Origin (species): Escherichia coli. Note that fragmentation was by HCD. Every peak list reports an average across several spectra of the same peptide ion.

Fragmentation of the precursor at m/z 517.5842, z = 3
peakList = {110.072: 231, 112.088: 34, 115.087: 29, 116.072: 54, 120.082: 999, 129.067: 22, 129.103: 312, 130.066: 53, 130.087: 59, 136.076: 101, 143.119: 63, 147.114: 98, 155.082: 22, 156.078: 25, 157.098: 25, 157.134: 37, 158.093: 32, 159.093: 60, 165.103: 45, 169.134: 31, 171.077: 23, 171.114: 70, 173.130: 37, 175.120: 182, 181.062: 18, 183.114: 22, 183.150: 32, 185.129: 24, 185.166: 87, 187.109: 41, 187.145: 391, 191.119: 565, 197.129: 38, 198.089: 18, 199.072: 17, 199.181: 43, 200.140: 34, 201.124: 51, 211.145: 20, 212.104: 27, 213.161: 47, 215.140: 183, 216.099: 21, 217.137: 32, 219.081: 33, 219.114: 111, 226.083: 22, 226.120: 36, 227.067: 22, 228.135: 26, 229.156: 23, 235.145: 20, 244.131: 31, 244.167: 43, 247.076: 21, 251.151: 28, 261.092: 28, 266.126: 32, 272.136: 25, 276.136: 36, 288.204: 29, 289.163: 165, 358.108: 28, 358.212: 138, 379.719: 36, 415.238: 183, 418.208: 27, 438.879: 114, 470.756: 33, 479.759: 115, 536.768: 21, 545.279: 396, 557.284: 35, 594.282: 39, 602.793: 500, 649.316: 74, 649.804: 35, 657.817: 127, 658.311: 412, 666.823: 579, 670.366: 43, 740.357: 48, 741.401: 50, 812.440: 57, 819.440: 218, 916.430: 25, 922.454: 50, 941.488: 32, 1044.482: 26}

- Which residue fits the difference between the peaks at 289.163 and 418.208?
  The match is glutamate (E): gap 129.045, residue mass 129.043.

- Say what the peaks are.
  y1 +R = 175.120, y2 +N = 289.163, y3 +E = 418.208, y6^2+ +ALR = 379.719, y7^2+ +A = 415.238, y8^2+ +E = 479.759, y9^2+ +M = 545.279, y10^2+ +D = 602.793, y11^2+ +Q = 666.823, y12^2+ +F = 740.357, b2 +AF = 219.114, y1-17 = 158.093, y2-17 = 272.136, y4-17 = 557.284, y5-17 = 670.366, y6-17 = 741.401, y7-17 = 812.440, y8-17 = 941.488, y8-18^2+ = 470.756, y9-17^2+ = 536.768, y10-17^2+ = 594.282, y11-18^2+ = 657.817, y11-17^2+ = 658.311, a2 = 191.119, AL-28 internal = 157.134, AL internal = 185.129, DM-28 internal = 219.081, DM internal = 247.076, ME internal = 261.092, FQ internal = 276.136, immonium R-17 = 112.088, immonium F = 120.082

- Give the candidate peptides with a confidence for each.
  AFQDMEAALRENR
Posterior probability: 0.99

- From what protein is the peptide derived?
  Chromosome partition protein MukB (mukB, P22523), residues 231 to 243.

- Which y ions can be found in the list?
  y1, y2, y3, y6, y7, y8, y9, y10, y11 and y12.

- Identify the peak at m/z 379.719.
  The peak at m/z 379.719 belongs to y6^2+, i.e. the last 6 residues (ALRENR), charge 2+.

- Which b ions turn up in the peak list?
  b2.